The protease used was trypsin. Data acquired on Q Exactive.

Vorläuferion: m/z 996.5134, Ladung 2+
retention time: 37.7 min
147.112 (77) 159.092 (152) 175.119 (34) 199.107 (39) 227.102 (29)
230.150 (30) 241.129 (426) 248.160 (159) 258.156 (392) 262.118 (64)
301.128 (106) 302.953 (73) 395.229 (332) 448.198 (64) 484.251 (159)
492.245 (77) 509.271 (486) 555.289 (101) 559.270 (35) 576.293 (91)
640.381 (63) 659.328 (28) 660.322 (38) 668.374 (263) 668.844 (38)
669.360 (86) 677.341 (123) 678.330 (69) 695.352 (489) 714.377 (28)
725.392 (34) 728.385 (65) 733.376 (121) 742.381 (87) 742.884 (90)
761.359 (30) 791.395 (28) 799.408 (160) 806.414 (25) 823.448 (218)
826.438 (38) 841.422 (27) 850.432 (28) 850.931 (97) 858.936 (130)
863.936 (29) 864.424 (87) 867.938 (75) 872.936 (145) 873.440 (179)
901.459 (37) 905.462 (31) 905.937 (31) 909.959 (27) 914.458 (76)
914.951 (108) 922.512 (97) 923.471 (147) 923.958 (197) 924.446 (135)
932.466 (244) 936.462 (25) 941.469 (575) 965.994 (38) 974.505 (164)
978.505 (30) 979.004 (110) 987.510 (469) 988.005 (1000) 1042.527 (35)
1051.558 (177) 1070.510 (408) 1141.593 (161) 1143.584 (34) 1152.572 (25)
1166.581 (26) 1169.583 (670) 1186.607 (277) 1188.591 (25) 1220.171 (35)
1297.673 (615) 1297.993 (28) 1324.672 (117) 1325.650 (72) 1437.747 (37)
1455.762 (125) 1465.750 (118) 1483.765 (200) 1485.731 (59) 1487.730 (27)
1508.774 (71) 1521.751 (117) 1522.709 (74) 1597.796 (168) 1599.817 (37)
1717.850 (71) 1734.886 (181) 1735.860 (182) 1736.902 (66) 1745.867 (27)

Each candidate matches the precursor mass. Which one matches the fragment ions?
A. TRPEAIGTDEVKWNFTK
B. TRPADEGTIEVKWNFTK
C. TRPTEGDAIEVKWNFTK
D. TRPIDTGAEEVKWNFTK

A fits best. Ion matches (b and y): 28 for A, 21 for B, 21 for C and 21 for D.

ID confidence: 99%
Identified fragments:
  147.11 y1
  248.16 y2
  395.23 y3
  509.27 y4
  695.35 y5
  823.45 y6
  922.51 y7
  1051.56 y8
  1166.58 y9
  1437.75 y12
  1508.77 y13
  1734.89 y15
  867.94 y15²⁺
  258.16 b2
  484.25 b4
  555.29 b5
  668.37 b6
  725.39 b7
  826.44 b8
  941.47 b9
  1070.51 b10
  1169.58 b11
  1297.67 b12
  1483.77 b13
  742.38 b13²⁺
  1597.80 b14
  799.41 b14²⁺
  872.94 b15²⁺
  230.15 y2-H2O
  492.25 y4-NH3
  677.34 y5-H2O
  678.33 y5-NH3
  806.41 y6-NH3
  1717.85 y15-NH3
  858.94 y15-H2O²⁺
  241.13 b2-NH3
  924.45 b9-NH3
  576.29 b11-H2O²⁺
  1465.75 b13-H2O
  733.38 b13-H2O²⁺
  863.94 b15-H2O²⁺
  864.42 b15-NH3²⁺
  914.46 b16-H2O²⁺
  914.95 b16-NH3²⁺
  640.38 a6
  1141.59 a11
  1455.76 a13
  987.51 precursor-H2O²⁺
  988.01 precursor-NH3²⁺
  199.11 PE-CO internal
  227.10 PE internal
  262.12 NF internal
  301.13 WN internal
  448.20 WNF internal
  159.09 imm W
  742.88 b13²⁺+i
  873.44 b15²⁺+i